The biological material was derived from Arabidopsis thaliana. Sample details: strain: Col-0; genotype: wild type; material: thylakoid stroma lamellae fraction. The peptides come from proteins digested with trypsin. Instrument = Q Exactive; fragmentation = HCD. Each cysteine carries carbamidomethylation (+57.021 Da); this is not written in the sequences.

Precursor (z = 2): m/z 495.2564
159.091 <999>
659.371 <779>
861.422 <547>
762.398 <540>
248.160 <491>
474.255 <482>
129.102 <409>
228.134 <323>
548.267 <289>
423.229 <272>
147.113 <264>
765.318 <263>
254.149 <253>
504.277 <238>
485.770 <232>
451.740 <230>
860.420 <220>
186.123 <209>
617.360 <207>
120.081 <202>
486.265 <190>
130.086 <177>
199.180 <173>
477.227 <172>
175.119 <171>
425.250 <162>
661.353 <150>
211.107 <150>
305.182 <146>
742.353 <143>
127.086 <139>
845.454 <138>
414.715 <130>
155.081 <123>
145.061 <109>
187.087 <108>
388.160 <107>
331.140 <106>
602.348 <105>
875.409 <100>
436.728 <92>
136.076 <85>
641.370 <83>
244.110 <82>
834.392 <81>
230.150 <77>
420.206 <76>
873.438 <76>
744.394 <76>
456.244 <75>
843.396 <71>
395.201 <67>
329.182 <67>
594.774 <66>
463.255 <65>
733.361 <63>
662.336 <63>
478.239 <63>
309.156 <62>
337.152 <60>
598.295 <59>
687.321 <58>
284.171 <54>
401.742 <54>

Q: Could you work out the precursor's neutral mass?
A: Using (m/z − 1.00728) × 2, the mass is 988.498 Da.

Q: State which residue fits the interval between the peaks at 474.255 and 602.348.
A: The peaks are 128.093 apart, matching lysine (K) with residue mass 128.095.

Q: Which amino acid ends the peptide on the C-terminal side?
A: The residue is lysine (K).

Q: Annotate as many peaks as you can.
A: 147.113 y1; 248.160 y2; 474.255 y4; 602.348 y5; 659.371 y6; 845.454 y7; 423.229 y7^2+; 451.740 y8^2+; 145.061 b2; 331.140 b3; 388.160 b4; 742.353 b7; 843.396 b8; 129.102 y1-H2O; 130.086 y1-NH3; 230.150 y2-H2O; 456.244 y4-H2O; 414.715 y7-NH3^2+; 186.123 GK internal; 244.110 GW internal; 159.091 W immonium

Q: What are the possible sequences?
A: SGWGKPETK (very strong, 99%)

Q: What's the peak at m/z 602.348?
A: The annotation at m/z 602.348 is y5, which stands for the last 5 residues (KPETK), charge 1+.

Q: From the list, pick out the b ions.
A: b2, b3, b4, b7 and b8.

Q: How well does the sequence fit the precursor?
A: By calculation the m/z is 495.2562, which means an error of +0.5 ppm.